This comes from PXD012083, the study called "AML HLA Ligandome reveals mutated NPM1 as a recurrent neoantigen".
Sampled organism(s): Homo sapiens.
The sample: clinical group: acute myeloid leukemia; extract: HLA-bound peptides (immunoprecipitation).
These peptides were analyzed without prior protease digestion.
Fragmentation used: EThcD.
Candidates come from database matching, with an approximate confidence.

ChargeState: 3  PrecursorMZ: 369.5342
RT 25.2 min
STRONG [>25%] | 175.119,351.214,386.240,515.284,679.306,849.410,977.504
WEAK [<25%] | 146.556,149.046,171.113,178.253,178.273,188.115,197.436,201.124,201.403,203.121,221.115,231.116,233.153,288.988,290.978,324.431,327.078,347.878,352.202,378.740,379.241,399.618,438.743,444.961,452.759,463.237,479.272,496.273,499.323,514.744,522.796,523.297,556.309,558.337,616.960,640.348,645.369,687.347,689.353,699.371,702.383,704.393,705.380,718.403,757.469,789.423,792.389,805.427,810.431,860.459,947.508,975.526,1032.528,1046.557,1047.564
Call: MVASGSELGKK
Estimated probability: 99%
Lower-ranked matches: nothing close
PTMs: none
Theoretical neutral mass: 1105.5801 Da
Precursor error: +0.6 ppm
Share of listed intensity explained: 31%
Backbone bonds with an ion: 9 of 10
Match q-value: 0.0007
Protein match: Adenylate kinase 2, mitochondrial (AK2, P54819)
Residues: 53-63
Stretches of unproven order: M1-V2
Peak identities: 203.121 = a_2, 231.116 = b_2, 438.743 = y_9²⁺, 463.237 = c_5, 479.272 = y_10-H2O²⁺, 558.337 = z_5, 645.369 = z_6, 679.306 = c_7, 702.383 = z_7, 718.403 = y_7, 789.423 = z_8, 792.389 = c_8, 849.410 = c_9, 860.459 = z_9, 977.504 = c_10